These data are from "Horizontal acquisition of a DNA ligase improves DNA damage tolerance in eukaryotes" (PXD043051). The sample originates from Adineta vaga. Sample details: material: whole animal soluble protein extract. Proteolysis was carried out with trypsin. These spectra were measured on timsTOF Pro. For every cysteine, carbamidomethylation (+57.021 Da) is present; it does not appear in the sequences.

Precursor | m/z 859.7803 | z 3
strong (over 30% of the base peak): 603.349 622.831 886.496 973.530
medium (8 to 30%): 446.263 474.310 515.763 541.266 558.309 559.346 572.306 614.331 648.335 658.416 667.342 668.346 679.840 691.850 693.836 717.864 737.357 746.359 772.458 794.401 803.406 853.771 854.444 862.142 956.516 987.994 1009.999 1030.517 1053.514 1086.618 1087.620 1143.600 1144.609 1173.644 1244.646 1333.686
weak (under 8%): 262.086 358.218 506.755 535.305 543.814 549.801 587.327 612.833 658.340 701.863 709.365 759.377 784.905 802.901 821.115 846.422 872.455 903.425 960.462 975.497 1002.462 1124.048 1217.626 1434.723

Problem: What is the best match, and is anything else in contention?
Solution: KVFVEPDGTGLTCSLSNNVLDAIK 0.99

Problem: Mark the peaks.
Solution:
y4	446.263
y5	559.346
y6	658.416
y7	772.458
y8	886.496
y9	973.530
y10	1086.618
y10^2+	543.814
y11	1173.644
y11^2+	587.327
y12	1333.686
y12^2+	667.342
y13	1434.723
y13^2+	717.864
y19^2+	987.994
b4	474.310
b5	603.349
b8	872.455
b10	1030.517
b10^2+	515.763
b11	1143.600
b11^2+	572.306
b12	1244.646
b12^2+	622.831
b14^2+	746.359
b15^2+	802.901
b16^2+	846.422
b17^2+	903.425
b18^2+	960.462
b19^2+	1009.999
b21^2+	1124.048
y9-NH3	956.516
y10-NH3^2+	535.305
y12-H2O^2+	658.340
b3-NH3	358.218
b8-H2O	854.444
b10-H2O^2+	506.755
b13-H2O^2+	693.836
b14-H2O^2+	737.357
b15-NH3^2+	794.401
precursor-H2O^3+	853.771
TC internal	262.086
b15^2+ iso1	803.406
y10 iso1	1087.620